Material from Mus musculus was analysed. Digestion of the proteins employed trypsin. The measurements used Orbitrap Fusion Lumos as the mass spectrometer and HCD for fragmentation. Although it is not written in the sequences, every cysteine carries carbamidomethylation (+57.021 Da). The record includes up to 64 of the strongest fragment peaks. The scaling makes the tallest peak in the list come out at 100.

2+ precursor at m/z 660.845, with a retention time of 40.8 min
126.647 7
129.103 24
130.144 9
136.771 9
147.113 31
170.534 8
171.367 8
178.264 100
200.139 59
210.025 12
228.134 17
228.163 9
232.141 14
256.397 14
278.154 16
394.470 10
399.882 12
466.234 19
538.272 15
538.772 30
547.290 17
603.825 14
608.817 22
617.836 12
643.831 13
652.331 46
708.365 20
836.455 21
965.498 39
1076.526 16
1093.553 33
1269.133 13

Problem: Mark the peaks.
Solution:
a2: 200.139
precursor-NH3^2: 652.331
y8: 965.498
y9: 1093.553
y1: 147.113
y9-NH3^2: 538.772
y1-H2O: 129.103
y7: 836.455
y6: 708.365
y4: 466.234
b2: 228.134
y2: 278.154
y9-NH3: 1076.526
y9-H2O^2: 538.272
y10^2: 603.825

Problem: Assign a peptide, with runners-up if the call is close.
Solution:
- NLQEKLESTMK (0.99)

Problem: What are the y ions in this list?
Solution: y1, y2, y4, y6, y7, y8, y9 and y10.

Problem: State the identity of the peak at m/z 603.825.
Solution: The peak at m/z 603.825 belongs to y10^2, i.e. the last 10 residues (LQEKLESTMK), charge 2+.